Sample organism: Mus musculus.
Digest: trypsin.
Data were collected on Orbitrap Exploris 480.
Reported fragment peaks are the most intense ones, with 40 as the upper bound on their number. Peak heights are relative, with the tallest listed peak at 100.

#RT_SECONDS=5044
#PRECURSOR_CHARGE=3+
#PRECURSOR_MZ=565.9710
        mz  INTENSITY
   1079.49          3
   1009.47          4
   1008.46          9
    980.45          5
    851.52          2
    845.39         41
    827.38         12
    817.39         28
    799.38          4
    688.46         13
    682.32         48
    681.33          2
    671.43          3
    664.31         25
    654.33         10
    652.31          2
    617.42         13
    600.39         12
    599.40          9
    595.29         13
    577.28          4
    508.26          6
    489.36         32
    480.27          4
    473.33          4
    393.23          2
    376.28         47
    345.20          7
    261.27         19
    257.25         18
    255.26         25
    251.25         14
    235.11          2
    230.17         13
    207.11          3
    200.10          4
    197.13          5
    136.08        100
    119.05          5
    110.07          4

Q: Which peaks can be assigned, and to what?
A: imm. Y 136.08, internal AQ 200.10, internal YA-CO 207.11, tag ion 230.17, internal YA 235.11, b1 345.20, y1 376.28, a2 480.27, y2 489.36, b2 508.26, b3-H2O 577.28, b3 595.29, y3-NH3 600.39, y3 617.42, a4 654.33, b4-H2O 664.31, y4-NH3 671.43, b4 682.32, y4 688.46, a5 817.39, b5-H2O 827.38, b5 845.39, y5 851.52, b6 1008.46, b7 1079.49

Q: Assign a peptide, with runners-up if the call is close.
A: [TMT6plex]-DYSSYYAQIK[TMT6plex]
Match probability: 99%
Alternative assignments: none